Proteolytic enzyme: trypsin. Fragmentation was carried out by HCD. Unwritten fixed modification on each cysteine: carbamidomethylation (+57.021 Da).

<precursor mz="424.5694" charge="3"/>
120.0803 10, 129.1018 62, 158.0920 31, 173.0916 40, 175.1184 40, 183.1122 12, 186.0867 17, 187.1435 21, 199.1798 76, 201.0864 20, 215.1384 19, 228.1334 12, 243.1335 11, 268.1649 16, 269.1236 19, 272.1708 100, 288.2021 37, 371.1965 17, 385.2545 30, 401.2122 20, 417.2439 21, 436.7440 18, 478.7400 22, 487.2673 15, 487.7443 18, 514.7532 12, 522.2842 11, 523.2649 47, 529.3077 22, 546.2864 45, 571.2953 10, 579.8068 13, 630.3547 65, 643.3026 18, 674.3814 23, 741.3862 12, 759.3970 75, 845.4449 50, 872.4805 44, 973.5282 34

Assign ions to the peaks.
[(175.1184, "y1"), (272.1708, "y2"), (401.2122, "y3"), (529.3077, "y4"), (630.3547, "y5"), (759.3970, "y6"), (872.4805, "y7"), (436.7440, "y7^2"), (973.5282, "y8"), (487.2673, "y8^2"), (579.8068, "y10^2"), (228.1334, "b2"), (158.0920, "y1-NH3"), (741.3862, "y6-H2O"), (371.1965, "y6-H2O^2"), (571.2953, "y10-NH3^2"), (173.0916, "internal-AT"), (186.0867, "internal-NA"), (187.1435, "internal-TL-CO"), (215.1384, "internal-TL"), (243.1335, "internal-LE")]

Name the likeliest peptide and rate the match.
* INATLETKQ(+0.98)PR - 99%

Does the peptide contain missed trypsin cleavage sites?
1 missed: after K8.

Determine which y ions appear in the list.
y1, y2, y3, y4, y5, y6, y7, y8 and y10.

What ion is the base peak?
m/z 272.1708 corresponds to y2, i.e. the last 2 residues (PR), charge 1+.